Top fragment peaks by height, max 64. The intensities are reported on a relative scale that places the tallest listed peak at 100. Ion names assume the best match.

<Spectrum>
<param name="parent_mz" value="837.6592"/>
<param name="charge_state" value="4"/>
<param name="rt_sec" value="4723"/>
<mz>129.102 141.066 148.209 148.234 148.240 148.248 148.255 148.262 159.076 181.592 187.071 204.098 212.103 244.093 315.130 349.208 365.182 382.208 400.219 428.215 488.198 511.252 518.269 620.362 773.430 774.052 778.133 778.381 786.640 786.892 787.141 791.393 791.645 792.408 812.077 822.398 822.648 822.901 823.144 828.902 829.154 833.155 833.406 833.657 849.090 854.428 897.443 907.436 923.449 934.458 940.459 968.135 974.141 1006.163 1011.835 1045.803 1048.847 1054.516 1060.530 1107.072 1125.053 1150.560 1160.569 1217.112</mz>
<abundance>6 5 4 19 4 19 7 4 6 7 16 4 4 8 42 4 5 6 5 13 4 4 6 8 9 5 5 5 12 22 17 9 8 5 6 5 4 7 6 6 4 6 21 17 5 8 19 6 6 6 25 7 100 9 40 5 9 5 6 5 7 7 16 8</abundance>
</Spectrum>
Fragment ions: 349.208 y3 | 620.362 y6 | 792.408 y8 | 907.436 y9 | 518.269 y10(2+) | 1150.560 y11 | 822.901 y15(2+) | 1060.530 y19(2+) | 1125.053 y20(2+) | 1160.569 y21(2+) | 774.052 y21(3+) | 1217.112 y22(2+) | 854.428 y23(3+) | 897.443 y24(3+) | 940.459 y25(3+) | 974.141 y26(3+) | 1011.835 y27(3+) | 1054.516 y28(3+) | 187.071 b2 | 315.130 b3 | 428.215 b4 | 129.102 y1-H2O | 511.252 b5-H2O | 159.076 a2 | 400.219 a4 | 833.155 prec-H2O(4+) | 833.406 prec-NH3(4+) | 244.093 internal-DQ | 488.198 internal-TEEQ | 833.657 prec-NH3(4+) M+1
Peptide call: ADQLTEEQIAEFKEAFSLFDKDGDGTITTK
Match confidence: 0.99
Lower-ranked matches: n/a
Mods: none
Precursor error: -0.5 ppm
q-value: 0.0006
Protein match: Calmodulin-1 (CALM1, P0DP23)
Residues: 2-31
Protein's organism: Homo sapiens
Residues whose order the peaks leave open: A1-D2, F12-A15, F16-F19, G23-D24, G25-I27, T28-K30

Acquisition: Proteins were cut into peptides with trypsin. MS/MS acquired on Orbitrap Eclipse.